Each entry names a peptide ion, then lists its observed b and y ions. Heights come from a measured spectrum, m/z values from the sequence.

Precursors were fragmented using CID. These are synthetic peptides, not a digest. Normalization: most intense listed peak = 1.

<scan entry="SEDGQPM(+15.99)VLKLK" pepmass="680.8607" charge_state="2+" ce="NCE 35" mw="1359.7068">
<mz_values>260.1969 332.1089 374.2435 388.2918 389.1303 486.7992 501.3759 515.3099 517.1889 551.2659 600.4443 607.8079 614.2416 637.3447 747.4797 761.2770 844.5325 860.3455 972.5911 973.4295 1029.6125 1101.5245 1214.6085</mz_values>
<intensity_values>0.13 0.03 0.20 0.18 0.23 0.14 0.06 0.07 0.05 0.05 0.08 0.10 0.07 0.15 0.05 0.05 0.12 0.05 1.00 0.37 0.04 0.16 0.52</intensity_values>
<ann>"y2" "b3" "y6^2" "y3" "b4" "y8^2" "y4" "y9^2" "b5" "b10^2" "y5" "b11^2" "b6" "y11^2" "y6" "b7" "y7" "b8" "y8" "b9" "y9" "b10" "b11"</ann>
</scan>

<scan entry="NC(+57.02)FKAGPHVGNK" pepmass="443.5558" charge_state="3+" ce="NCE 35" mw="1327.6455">
<mz_values>147.1128 209.1264 275.0808 275.6258 277.6559 311.1443 318.1772 326.1823 354.6930 390.2116 417.2456 422.1493 454.2591 456.7109 506.2451 527.7933 534.7558 550.2442 554.3045 591.7773 607.8086 621.2814 651.3573 708.3787 779.4158</mz_values>
<intensity_values>0.05 0.01 0.23 0.05 0.03 0.02 0.07 0.09 0.29 0.41 0.14 0.20 0.09 0.05 0.05 1.00 0.03 0.09 0.05 0.24 0.20 0.06 0.03 0.02 0.08</intensity_values>
<ann>"y1" "y4^2" "b2" "b4^2" "y5^2" "b5^2" "y3" "y6^2" "y7^2" "y8^2" "y4" "b3" "y9^2" "b8^2" "b9^2" "y10^2" "b10^2" "b4" "y5" "b11^2" "y11^2" "b5" "y6" "y7" "y8"</ann>
</scan>

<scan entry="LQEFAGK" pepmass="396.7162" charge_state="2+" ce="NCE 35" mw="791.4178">
<mz_values>147.1128 204.1343 242.1499 275.1714 276.1448 340.1741 371.1925 422.2398 518.2609 551.2824 589.2980 646.3195 679.3409</mz_values>
<intensity_values>0.02 0.03 0.38 0.03 0.01 0.05 0.05 0.10 0.02 1.00 0.02 0.02 0.14</intensity_values>
<ann>"y1" "y2" "b2" "y3" "y5^2" "y6^2" "b3" "y4" "b4" "y5" "b5" "b6" "y6"</ann>
</scan>